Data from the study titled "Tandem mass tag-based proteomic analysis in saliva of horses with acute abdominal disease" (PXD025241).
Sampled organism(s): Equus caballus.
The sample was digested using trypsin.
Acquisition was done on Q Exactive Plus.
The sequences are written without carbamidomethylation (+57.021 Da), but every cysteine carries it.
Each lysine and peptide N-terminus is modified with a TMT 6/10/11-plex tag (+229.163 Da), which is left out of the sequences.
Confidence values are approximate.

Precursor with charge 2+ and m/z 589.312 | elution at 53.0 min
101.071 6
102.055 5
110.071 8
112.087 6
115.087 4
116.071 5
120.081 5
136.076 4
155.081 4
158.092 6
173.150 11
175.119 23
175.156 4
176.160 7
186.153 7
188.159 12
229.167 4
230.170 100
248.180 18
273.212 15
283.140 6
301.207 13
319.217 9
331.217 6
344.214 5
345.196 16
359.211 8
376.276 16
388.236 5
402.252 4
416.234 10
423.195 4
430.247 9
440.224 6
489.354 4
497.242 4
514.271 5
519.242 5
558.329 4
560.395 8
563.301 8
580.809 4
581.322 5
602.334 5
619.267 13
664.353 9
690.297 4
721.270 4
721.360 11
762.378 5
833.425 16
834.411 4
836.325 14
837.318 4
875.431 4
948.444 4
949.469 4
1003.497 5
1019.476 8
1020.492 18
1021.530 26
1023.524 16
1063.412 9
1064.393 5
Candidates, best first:
* DAFTGPGQR (0.99)
Modifications: only the fixed ones
Chemical formula: C48[13C]4H81N14[15N]O16
Protein: Ig mu chain C region (IGHM, A0A3Q2H908)
Protein positions: 247-255
Neutral mass: 1176.609 Da
Order taken from the database: P6-G7
Peak labels:
175.119	y1
514.271	y5
762.378	y7
833.425	y8
345.196	b1
416.234	b2
563.301	b3
664.353	b4
721.360	b5
875.431	b7
1003.497	b8
158.092	y1-NH3
440.224	y4-NH3
497.242	y5-NH3
388.236	a2
283.140	internal PGQ
101.071	imm(Q)
112.087	imm(R-NH3)
120.081	imm(F)
230.170	intact tag